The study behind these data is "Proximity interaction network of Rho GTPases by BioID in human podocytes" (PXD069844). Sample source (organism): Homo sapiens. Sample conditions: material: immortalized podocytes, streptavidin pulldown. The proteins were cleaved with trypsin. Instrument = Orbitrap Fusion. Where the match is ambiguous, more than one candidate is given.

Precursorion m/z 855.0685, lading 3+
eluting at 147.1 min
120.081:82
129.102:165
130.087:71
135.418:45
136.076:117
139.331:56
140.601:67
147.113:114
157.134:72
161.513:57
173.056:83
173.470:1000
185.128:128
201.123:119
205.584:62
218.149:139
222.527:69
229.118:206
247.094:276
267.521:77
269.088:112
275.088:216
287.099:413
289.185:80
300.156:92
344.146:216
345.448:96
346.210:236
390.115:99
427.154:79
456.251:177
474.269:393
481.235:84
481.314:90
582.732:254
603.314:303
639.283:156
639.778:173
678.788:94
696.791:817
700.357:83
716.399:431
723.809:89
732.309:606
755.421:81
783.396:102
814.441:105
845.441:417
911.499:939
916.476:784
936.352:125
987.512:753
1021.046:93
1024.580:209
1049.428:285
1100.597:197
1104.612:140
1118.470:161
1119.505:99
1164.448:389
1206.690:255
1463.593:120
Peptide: unidentified
Measured neutral mass: 2562.184 Da